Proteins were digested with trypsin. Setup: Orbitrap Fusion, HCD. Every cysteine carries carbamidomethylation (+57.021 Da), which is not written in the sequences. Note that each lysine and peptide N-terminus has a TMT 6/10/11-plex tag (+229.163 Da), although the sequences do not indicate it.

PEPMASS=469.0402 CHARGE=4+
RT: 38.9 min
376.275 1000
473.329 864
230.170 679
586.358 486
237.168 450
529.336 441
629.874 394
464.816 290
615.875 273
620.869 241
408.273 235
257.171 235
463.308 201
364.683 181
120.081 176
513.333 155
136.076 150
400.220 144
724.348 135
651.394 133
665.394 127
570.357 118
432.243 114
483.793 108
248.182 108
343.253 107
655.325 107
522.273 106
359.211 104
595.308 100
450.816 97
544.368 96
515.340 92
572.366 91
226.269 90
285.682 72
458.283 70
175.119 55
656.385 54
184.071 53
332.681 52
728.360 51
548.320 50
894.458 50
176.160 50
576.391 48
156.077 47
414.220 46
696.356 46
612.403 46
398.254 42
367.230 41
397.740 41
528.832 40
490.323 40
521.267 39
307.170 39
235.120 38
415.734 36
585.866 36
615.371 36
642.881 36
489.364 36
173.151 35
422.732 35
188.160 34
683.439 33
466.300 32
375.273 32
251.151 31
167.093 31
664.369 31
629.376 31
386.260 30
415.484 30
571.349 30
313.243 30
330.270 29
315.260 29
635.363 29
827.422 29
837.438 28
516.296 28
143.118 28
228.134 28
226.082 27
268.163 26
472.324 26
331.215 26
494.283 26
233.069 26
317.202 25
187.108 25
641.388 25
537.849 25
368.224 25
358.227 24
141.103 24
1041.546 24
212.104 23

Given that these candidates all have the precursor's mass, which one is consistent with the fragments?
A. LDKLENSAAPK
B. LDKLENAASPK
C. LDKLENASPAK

Option A: LDKLENSAAPK.

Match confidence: firm, 99%
Assigned peaks:
- y1, 376.275
- y2, 473.329
- whole tag, 230.170
- b6++, 586.358
- y2++, 237.168
- b5++, 529.336
- b7++, 629.874
- b4++, 464.816
- b7-H2O++, 620.869
- b3++, 408.273
- b8++, 665.394
- b1, 343.253
- y3, 544.368
- b2, 458.283
- b8-H2O++, 656.385
- a1, 315.260